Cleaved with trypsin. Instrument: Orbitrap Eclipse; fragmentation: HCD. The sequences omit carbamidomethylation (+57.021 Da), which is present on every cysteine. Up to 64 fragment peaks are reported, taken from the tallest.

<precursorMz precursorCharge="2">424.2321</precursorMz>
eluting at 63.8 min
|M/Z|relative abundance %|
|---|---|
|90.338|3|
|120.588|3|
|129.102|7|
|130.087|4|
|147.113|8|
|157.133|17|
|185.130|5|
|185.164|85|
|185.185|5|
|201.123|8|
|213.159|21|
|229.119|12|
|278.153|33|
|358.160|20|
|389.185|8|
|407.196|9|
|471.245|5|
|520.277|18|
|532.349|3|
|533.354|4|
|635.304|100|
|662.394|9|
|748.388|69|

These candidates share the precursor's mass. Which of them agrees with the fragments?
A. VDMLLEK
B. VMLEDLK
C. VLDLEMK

Option C.

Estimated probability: 99%
Assignments: 129.102 y_1-H2O, 130.087 y_1-NH3, 147.113 y_1, 185.164 a_2, 201.123 internal-LD-CO, 213.159 b_2, 229.119 internal-LD, 278.153 y_2, 358.160 internal-DLE, 389.185 y_3-H2O, 407.196 y_3, 471.245 internal-LDLE, 520.277 y_4, 635.304 y_5, 748.388 y_6